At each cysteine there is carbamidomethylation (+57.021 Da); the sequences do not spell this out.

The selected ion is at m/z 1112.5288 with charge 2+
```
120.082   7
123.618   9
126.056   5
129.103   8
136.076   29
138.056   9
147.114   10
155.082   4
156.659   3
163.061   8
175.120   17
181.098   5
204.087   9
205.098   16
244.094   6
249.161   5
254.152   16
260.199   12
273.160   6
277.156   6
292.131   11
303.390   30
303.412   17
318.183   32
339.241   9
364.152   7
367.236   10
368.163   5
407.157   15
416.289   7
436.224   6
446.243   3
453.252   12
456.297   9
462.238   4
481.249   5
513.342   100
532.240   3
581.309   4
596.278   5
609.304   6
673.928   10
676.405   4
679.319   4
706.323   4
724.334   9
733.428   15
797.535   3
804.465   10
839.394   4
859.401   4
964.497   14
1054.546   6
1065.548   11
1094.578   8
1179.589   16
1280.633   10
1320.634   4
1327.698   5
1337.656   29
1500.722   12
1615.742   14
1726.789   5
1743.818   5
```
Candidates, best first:
#1 FGLYQDYGTNTCAGYPGVIK (almost certain)
Modifications: only the fixed ones
Formula: C101H146N24O31S
Theoretical neutral mass: 2223.0307 Da
Mass error: +5.6 ppm
Matched intensity: 70%
Bonds covered: 17 of 19
From protein: Alpha-galactosidase (CT24026, Q7K127)
Position in protein: 124-143
Species: Drosophila melanogaster
Measured neutral mass: 2223.043 Da
Ions assigned:
```
120.082   7 Imm-F
123.618   9 ?
126.056   5 ?
129.103   8 y1-H2O
136.076   29 Imm-Y
138.056   9 ?
147.114   10 y1
155.082   4 PG internal
156.659   3 ?
163.061   8 ?
175.120   17 ?
181.098   5 ?
204.087   9 ?
205.098   16 b2
244.094   6 QD internal
249.161   5 LY-CO internal
254.152   16 PGV internal
260.199   12 y2
273.160   6 ?
277.156   6 LY internal
292.131   11 YQ internal
303.390   30 ?
303.412   17 ?
318.183   32 b3
339.241   9 ?
364.152   7 ?
367.236   10 PGVI internal
368.163   5 ?
407.157   15 YQD internal
416.289   7 y4
436.224   6 ?
446.243   3 ?
453.252   12 a4
456.297   9 ?
462.238   4 GLYQ internal
481.249   5 b4
513.342   100 y5
532.240   3 ?
581.309   4 a5
596.278   5 ?
609.304   6 b5
673.928   10 ?
676.405   4 y6
679.319   4 ?
706.323   4 b6-H2O
724.334   9 b6
733.428   15 y7
797.535   3 ?
804.465   10 y8
839.394   4 ?
859.401   4 ?
964.497   14 y9
1054.546   6 ?
1065.548   11 y10
1094.578   8 ?
1179.589   16 y11
1280.633   10 y12
1320.634   4 y13-NH3
1327.698   5 ?
1337.656   29 y13
1500.722   12 y14
1615.742   14 y15
1726.789   5 y16-NH3
1743.818   5 y16
```

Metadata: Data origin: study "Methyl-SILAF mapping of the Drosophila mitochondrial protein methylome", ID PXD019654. Species sampled: Drosophila melanogaster. The study maps mitochondrial protein methylation in Drosophila larvae using stable isotope labelling of amino acids in flies (methyl-SILAF) on holidic food. These runs appear to test whether folate species contribute methyl groups to proteins: larvae were fed heavy-labelled serine and total lysates were compared with a background run. The digestion used trypsin. The fragmentation method was HCD.